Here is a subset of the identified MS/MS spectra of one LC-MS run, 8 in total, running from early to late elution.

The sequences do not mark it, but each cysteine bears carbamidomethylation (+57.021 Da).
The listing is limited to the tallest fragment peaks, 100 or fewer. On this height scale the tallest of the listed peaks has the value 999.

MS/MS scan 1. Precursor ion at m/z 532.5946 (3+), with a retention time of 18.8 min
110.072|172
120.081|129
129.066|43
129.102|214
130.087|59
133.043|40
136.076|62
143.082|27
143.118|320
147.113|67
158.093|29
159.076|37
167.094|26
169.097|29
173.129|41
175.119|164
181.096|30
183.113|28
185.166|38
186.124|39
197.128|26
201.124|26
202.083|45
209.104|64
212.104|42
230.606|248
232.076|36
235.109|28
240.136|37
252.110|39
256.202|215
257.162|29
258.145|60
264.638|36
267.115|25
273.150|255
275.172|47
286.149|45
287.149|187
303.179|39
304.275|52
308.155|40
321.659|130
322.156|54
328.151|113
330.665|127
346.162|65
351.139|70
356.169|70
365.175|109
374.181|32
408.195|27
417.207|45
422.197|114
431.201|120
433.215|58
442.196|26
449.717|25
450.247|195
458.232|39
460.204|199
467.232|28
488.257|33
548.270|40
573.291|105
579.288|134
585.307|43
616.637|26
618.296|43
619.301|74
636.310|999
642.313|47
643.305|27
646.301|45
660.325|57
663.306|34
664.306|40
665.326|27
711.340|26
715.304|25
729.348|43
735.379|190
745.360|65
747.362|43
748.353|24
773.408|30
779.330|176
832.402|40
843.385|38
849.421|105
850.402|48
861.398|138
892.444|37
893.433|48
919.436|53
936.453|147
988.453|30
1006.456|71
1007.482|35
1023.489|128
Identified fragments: 175.119 [y1 +R], 303.179 [y2 +Q], 450.247 [y3 +F], 579.288 [y4 +E], 636.310 [y5 +G], 735.379 [y6 +V], 849.421 [y7 +N], 936.453 [y8 +S], 1023.489 [y9 +S], 209.104 [b2 +HA], 346.162 [b3 +H], 460.204 [b4 +N], 230.606 [b4 2+], 573.291 [b5 +L], 287.149 [b5 2+], 660.325 [b6 +S], 330.665 [b6 2+], 747.362 [b7 +S], 374.181 [b7 2+], 861.398 [b8 +N], 431.201 [b8 2+], 711.340 [b13 2+], 158.093 [y1-NH3], 286.149 [y2-NH3], 433.215 [y3-NH3], 618.296 [y5-H2O], 832.402 [y7-NH3], 919.436 [y8-NH3], 1006.456 [y9-NH3], 328.151 [b3-H2O], 442.196 [b4-H2O], 642.313 [b6-H2O], 643.305 [b6-NH3], 321.659 [b6-H2O 2+], 322.156 [b6-NH3 2+], 729.348 [b7-H2O], 365.175 [b7-H2O 2+], 843.385 [b8-H2O], 422.197 [b8-H2O 2+], 173.129 [int(LS-CO)], 183.113 [int(LS-H2O)], 201.124 [int(LS)], 202.083 [int(SN)], 252.110 [int(HN)], 110.072 [imm. H], 120.081 [imm. F]
Plausible peptides:
#1 HAHNLSSNVGEFQR [99%]
Mods: none | Chemical formula: C67H102N24O22 | Bonds covered: 12 of 13

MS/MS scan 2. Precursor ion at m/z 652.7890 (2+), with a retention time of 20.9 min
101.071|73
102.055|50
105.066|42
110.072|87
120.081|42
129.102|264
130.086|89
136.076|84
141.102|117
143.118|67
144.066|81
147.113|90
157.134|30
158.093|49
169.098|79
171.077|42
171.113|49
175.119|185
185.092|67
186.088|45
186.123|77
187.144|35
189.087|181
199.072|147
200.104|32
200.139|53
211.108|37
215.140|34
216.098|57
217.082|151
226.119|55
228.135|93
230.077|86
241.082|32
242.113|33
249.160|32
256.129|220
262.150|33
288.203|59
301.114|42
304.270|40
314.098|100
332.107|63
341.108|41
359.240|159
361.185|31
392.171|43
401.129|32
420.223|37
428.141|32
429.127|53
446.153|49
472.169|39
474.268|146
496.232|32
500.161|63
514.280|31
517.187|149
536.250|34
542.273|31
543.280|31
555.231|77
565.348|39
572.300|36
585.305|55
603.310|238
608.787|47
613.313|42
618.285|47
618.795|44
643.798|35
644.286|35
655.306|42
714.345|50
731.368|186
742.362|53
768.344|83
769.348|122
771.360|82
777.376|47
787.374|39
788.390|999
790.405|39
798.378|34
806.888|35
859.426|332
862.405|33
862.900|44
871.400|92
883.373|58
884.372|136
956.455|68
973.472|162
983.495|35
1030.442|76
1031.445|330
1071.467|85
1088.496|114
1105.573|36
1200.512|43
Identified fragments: 175.119 [y1 +R], 288.203 [y2 +L], 359.240 [y3 +A], 474.268 [y4 +D], 603.310 [y5 +E], 731.368 [y6 +Q], 788.390 [y7 +G], 859.426 [y8 +A], 973.472 [y9 +N], 1088.496 [y10 +D], 217.082 [b2 +DT], 332.107 [b3 +D], 446.153 [b4 +N], 517.187 [b5 +A], 158.093 [y1-NH3], 585.305 [y5-H2O], 714.345 [y6-NH3], 771.360 [y7-NH3], 1071.467 [y10-NH3], 199.072 [b2-H2O], 314.098 [b3-H2O], 428.141 [b4-H2O], 429.127 [b4-NH3], 500.161 [b5-NH3], 189.087 [a2], 186.088 [int(NA)], 230.077 [int(DN)], 301.114 [int(DNA)], 101.071 [imm. Q], 102.055 [imm. E]
Plausible peptides:
#1 DTDNAGQEDALR [99%]
Mods: none | Chemical formula: C50H81N17O24 | Bonds covered: 10 of 11

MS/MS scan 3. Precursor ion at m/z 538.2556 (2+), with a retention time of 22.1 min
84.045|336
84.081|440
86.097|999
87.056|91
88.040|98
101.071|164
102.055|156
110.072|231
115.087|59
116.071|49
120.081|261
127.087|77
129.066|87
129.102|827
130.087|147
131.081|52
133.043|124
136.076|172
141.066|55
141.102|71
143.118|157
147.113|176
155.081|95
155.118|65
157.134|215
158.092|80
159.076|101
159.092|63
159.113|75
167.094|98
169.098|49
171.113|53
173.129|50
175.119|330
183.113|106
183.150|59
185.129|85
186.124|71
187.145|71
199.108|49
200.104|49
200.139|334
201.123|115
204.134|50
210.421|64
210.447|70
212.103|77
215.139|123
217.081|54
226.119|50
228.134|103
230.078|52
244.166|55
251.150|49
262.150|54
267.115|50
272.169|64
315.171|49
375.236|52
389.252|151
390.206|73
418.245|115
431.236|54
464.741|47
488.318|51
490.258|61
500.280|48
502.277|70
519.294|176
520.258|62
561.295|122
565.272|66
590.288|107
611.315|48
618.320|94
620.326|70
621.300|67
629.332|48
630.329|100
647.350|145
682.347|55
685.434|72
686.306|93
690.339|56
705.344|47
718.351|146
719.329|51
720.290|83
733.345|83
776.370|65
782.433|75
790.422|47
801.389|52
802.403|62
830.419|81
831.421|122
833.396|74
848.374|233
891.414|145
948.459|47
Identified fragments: 175.119 [y1 +R], 390.206 [y4 +SGA], 618.320 [y6 +VE], 733.345 [y7 +D], 848.374 [y8 +D], 228.134 [b2 +NL], 686.306 [b6], 158.092 [y1-NH3], 87.056 [a1], 200.139 [a2], 315.171 [a3], 84.045 [imm. E-H2O], 86.097 [imm. L/I], 88.040 [imm. D], 102.055 [imm. E]
Plausible peptides:
#1 NLDDVESGAR [98%]
Mods: none | Chemical formula: C42H70N14O19 | Bonds covered: 5 of 9

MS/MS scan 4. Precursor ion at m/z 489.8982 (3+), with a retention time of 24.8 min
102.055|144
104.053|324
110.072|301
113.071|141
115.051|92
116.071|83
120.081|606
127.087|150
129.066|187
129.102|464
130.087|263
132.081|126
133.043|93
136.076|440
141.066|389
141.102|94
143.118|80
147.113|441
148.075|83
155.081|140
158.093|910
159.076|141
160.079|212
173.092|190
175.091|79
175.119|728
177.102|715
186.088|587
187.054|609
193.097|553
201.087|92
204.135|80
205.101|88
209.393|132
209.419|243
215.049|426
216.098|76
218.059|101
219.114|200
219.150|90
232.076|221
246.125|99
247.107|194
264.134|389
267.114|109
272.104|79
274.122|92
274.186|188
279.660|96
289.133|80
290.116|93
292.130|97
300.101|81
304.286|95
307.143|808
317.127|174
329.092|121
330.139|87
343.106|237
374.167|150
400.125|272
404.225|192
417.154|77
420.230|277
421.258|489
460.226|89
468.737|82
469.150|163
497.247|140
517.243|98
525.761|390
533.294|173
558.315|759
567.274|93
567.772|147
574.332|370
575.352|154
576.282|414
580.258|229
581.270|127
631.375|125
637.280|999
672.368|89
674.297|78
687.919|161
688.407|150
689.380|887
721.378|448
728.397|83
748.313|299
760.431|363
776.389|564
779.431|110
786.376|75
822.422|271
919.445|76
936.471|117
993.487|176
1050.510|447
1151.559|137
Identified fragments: 175.119 [y1 +R], 274.186 [y2 +V], 421.258 [y3 +F], 558.315 [y4 +H], 279.660 [y4 2+], 721.378 [y5 +Y], 822.422 [y6 +T], 936.471 [y7 +N], 468.737 [y7 2+], 993.487 [y8 +G], 497.247 [y8 2+], 1050.510 [y9 +G], 525.761 [y9 2+], 1151.559 [y10 +T], 576.282 [y10 2+], 186.088 [b2 +NA], 317.127 [b3 +M], 404.225 [y3-NH3], 919.445 [y7-NH3], 460.226 [y7-NH3 2+], 517.243 [y9-NH3 2+], 567.274 [y10-H2O 2+], 567.772 [y10-NH3 2+], 300.101 [b3-NH3], 158.093 [a2], 289.133 [a3], 216.098 [int(TGG)], 272.104 [int(MTG-H2O)], 290.116 [int(MTG)], 330.139 [int(TGGN)], 104.053 [imm. M], 110.072 [imm. H], 120.081 [imm. F], 136.076 [imm. Y]
Plausible peptides:
#1 NAMTGGNTYHFVR [99%]
Mods: none | Chemical formula: C63H94N20O19S | Bonds covered: 11 of 12

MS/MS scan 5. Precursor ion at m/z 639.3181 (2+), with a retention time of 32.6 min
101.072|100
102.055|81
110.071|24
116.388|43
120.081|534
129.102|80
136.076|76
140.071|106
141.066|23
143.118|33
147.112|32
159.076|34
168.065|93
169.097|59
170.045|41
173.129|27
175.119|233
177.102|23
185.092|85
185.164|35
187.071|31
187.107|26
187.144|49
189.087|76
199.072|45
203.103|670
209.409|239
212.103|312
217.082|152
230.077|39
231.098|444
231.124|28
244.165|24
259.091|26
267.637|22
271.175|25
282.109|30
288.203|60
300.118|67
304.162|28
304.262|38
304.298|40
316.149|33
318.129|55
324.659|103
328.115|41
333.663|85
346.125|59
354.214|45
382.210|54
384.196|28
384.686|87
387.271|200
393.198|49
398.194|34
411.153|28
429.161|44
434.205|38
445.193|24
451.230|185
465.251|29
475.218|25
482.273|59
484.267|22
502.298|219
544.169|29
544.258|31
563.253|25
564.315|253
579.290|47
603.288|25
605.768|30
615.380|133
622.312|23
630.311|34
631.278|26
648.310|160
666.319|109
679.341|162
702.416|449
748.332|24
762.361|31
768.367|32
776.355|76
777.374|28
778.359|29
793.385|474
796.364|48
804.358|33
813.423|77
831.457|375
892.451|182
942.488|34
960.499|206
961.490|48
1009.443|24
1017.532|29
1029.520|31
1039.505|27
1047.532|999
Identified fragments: 175.119 [y1 +R], 288.203 [y2 +L], 387.271 [y3 +V], 502.298 [y4 +D], 615.380 [y5 +L], 702.416 [y6 +S], 831.457 [y7 +E], 960.499 [y8 +E], 1047.532 [y9 +S], 231.098 [b2 +TE], 318.129 [b3 +S], 271.175 [y2-NH3], 942.488 [y8-H2O], 1029.520 [y9-H2O], 300.118 [b3-H2O], 429.161 [b4-H2O], 203.103 [a2], 630.311 [parent-H2O 2+], 189.087 [int(ES-CO)], 199.072 [int(ES-H2O)], 217.082 [int(ES)], 259.091 [int(EE)], 316.149 [int(SLD)], 328.115 [int(ESE-H2O)], 346.125 [int(ESE)], 445.193 [int(ESLD)], 102.055 [imm. E]
Plausible peptides:
#1 TESEESLDVLR [99%]
Mods: none | Chemical formula: C52H88N14O23 | Bonds covered: 9 of 10

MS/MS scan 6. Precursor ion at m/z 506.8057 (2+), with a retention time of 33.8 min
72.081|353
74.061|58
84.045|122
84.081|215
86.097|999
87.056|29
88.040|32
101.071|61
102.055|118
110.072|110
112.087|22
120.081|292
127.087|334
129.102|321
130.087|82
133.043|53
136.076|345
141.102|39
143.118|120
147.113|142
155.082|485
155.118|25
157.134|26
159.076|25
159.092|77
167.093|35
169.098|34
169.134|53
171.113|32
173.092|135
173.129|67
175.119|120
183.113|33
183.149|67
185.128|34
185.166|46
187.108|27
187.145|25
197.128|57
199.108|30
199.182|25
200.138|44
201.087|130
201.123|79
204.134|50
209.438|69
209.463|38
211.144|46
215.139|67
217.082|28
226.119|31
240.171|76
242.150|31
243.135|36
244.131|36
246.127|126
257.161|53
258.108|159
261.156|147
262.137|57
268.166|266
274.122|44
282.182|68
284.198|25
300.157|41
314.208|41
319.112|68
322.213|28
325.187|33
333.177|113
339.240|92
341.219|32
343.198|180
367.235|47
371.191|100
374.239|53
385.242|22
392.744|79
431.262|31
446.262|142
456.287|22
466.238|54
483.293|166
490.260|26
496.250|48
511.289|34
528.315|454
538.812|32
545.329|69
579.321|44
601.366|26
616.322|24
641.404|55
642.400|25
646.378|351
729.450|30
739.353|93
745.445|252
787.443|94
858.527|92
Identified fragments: 147.113 [y1 +K], 262.137 [y2 +D], 333.177 [y3 +A], 446.262 [y4 +L], 545.329 [y5 +V], 646.378 [y6 +T], 745.445 [y7 +V], 858.527 [y8 +L], 155.082 [b2 +GP], 268.166 [b3 +L], 367.235 [b4 +V], 129.102 [y1-H2O], 130.087 [y1-NH3], 244.131 [y2-H2O], 127.087 [a2], 240.171 [a3], 339.240 [a4], 284.198 [int(VLA)], 300.157 [int(LAD)], 314.208 [int(LVT)], 385.242 [int(TVLA)], 72.081 [imm. V], 74.061 [imm. T], 84.081 [imm. K-NH3], 86.097 [imm. L/I], 88.040 [imm. D]
Plausible peptides:
#1 GPLVTVLADK [99%]
Mods: none | Chemical formula: C46H81N11O14 | Bonds covered: 8 of 9

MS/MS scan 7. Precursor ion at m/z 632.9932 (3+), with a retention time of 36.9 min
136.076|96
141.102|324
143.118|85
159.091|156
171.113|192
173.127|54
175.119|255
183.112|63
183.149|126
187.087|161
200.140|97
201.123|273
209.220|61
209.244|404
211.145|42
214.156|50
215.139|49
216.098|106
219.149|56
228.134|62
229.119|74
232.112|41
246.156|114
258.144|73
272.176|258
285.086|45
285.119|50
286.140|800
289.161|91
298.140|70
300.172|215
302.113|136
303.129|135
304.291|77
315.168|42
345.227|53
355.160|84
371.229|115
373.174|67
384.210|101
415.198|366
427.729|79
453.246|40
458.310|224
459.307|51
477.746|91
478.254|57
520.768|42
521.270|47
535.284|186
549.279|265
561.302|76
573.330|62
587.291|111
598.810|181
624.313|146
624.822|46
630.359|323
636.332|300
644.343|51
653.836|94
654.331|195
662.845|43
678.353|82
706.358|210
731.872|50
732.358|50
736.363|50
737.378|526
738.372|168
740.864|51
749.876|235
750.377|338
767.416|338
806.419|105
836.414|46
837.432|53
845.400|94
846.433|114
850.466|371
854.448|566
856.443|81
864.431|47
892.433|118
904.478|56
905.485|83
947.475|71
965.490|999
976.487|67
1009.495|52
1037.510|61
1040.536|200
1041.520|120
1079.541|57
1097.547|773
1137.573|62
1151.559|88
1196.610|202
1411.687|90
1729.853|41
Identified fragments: 175.119 [y1 +R], 246.156 [y2 +A], 345.227 [y3 +V], 458.310 [y4 +L], 573.330 [y5 +D], 630.359 [y6 +G], 767.416 [y7 +H], 384.210 [y7 2+], 854.448 [y8 +S], 427.729 [y8 2+], 1040.536 [y9 +W], 520.768 [y9 2+], 1097.547 [y10 +G], 549.279 [y10 2+], 1196.610 [y11 +V], 598.810 [y11 2+], 662.845 [y12 2+ +Q], 1411.687 [y13 +S], 706.358 [y13 2+], 749.876 [y14 2+ +S], 806.419 [y15 2+ +L], 892.433 [y17 2+ +GD], 171.113 [b2 +LG], 286.140 [b3 +D], 750.377 [y7-NH3], 837.432 [y8-NH3], 1079.541 [y10-H2O], 653.836 [y12-H2O 2+], 654.331 [y12-NH3 2+], 740.864 [y14-H2O 2+], 143.118 [a2], 258.144 [a3], 173.127 [int(LS-CO)], 183.112 [int(LS-H2O)], 200.140 [int(QV-CO)], 201.123 [int(LS)], 216.098 [int(SQ)], 228.134 [int(QV)], 229.119 [int(DL)], 285.119 [int(SSQ-H2O)], 303.129 [int(SSQ)], 315.168 [int(SQV)], 373.174 [int(GDLS)], 159.091 [imm. W], 521.270 [y9 2+ isotope]
Plausible peptides:
#1 LGDLSSQVGWSHGDLVAR [99%]
Mods: none | Chemical formula: C82H129N25O27 | Bonds covered: 17 of 17

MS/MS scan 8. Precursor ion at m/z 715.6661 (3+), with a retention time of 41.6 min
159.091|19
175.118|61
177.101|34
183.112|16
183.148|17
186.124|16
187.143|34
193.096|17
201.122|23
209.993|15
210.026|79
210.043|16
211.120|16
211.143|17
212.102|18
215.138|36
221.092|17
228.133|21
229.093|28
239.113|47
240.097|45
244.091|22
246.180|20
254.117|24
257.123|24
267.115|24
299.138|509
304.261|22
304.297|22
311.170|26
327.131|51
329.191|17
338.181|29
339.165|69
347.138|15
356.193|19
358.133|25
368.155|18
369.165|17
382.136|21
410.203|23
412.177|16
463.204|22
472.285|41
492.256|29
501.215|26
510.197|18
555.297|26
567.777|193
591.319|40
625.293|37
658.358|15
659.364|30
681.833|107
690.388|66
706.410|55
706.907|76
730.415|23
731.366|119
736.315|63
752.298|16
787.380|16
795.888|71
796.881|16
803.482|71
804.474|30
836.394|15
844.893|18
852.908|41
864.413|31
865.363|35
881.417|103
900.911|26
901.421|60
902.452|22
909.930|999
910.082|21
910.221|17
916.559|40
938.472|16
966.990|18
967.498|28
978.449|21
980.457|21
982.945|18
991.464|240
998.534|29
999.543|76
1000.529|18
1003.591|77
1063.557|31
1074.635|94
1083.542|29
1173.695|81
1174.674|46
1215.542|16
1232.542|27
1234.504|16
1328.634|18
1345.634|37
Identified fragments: 175.118 [y1 +R], 463.204 [y3 +CQ], 736.315 [y5 +CL], 865.363 [y6 +E], 978.449 [y7 +I], 567.777 [y8 2+ +R], 625.293 [y9 2+ +D], 681.833 [y10 2+ +I], 731.366 [y11 2+ +V], 795.888 [y12 2+ +E], 852.908 [y13 2+ +N], 881.417 [y14 2+ +G], 909.930 [y15 2+ +G], 991.464 [y16 2+ +Y], 327.131 [b2 +YY], 1232.542 [y9-NH3], 1345.634 [y10-NH3], 787.380 [y12-NH3 2+], 901.421 [y15-NH3 2+], 982.945 [y16-NH3 2+], 299.138 [a2], 193.096 [int(YG-CO)], 221.092 [int(YG)], 229.093 [int(GGN)], 244.091 [int(NE)], 358.133 [int(GGNE)]
Plausible peptides:
#1 YYGGNEVIDRIECLCQR [99%]
Mods: only the fixed ones | Chemical formula: C90H141N27O30S2 | Bonds covered: 14 of 16

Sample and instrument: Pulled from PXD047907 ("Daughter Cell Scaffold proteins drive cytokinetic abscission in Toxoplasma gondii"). Organism(s): Toxoplasma gondii GT1. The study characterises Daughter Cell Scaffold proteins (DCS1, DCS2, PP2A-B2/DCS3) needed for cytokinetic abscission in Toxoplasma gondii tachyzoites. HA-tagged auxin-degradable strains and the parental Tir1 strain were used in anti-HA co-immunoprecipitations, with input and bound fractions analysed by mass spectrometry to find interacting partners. Sample details: material: tachyzoites. Proteolysis was carried out with trypsin. Acquired on Q Exactive.